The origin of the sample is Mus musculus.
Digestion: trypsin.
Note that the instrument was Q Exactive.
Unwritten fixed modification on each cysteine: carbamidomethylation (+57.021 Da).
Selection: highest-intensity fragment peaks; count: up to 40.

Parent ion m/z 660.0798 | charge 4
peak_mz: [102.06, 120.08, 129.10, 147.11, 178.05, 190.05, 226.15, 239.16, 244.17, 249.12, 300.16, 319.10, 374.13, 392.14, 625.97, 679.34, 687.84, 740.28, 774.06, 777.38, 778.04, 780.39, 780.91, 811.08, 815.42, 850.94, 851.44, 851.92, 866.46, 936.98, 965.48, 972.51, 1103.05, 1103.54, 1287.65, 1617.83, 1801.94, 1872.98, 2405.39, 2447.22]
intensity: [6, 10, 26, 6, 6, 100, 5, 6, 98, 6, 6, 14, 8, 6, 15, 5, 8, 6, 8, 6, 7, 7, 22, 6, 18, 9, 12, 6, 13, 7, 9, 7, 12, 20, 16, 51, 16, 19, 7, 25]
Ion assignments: 147.11 = y1 +K, 244.17 = y2 +P, 780.39 = y8, 780.91 = y16++, 1617.83 = y17 +G, 1801.94 = y19 +AL, 1872.98 = y20 +A, 936.98 = y20++, 972.51 = y21++ +A, 190.05 = b1 +(+42.01)-M(+15.99), 319.10 = b2 +E, 129.10 = y1-H2O, 226.15 = y2-H2O, 1103.05 = b22-NH3++, 300.16 = DLA internal, 374.13 = EFD-H2O internal, 392.14 = EFD internal, 102.06 = immonium E, 120.08 = immonium F
Candidates: {"(+42.01)-M(+15.99)EFDLAAALGPGSKKPEGAGHVGDPK": "very likely"}
Precursor error: -0.1 ppm
Matched intensity: 66%
Bond coverage: 10 of 25
Order not fixed by the main ion series: F3-L5, A8-L9, P11-G18, A19-D24